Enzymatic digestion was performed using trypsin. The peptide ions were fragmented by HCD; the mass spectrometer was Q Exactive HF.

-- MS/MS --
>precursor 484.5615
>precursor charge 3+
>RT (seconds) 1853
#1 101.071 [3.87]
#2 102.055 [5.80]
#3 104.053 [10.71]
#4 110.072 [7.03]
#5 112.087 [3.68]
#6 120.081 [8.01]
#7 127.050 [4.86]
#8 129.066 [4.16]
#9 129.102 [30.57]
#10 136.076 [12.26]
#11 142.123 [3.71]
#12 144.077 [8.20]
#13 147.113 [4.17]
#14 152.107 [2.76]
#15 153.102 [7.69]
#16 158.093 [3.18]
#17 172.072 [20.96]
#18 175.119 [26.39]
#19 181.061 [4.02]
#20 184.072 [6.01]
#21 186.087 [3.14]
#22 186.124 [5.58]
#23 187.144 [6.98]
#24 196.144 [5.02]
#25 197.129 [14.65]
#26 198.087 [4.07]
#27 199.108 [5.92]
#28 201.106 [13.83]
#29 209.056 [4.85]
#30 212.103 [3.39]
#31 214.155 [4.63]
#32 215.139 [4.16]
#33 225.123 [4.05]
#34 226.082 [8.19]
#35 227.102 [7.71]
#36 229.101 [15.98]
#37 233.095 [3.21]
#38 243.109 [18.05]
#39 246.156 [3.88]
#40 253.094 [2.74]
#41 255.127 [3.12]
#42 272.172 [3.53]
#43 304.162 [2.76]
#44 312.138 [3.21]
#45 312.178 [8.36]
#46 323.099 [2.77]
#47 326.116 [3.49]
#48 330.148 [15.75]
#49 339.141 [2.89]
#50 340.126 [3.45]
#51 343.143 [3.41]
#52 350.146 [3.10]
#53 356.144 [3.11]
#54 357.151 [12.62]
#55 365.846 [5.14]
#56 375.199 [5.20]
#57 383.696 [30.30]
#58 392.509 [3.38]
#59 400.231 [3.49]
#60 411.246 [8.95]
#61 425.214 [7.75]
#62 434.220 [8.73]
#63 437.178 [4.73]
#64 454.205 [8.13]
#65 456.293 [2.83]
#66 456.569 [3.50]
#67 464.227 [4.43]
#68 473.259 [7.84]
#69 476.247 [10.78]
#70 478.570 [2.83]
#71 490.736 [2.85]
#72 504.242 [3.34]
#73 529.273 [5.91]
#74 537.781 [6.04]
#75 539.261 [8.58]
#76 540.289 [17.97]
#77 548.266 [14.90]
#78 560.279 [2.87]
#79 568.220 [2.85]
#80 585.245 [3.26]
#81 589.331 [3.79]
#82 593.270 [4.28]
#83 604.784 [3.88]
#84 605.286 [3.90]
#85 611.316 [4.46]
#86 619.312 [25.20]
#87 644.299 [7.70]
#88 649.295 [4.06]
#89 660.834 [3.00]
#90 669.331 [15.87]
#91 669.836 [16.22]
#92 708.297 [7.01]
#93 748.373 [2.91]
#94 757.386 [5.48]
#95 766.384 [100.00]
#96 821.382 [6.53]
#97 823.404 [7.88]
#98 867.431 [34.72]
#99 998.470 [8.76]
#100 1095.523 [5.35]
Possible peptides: unknown
Neutral mass: 1450.663 Da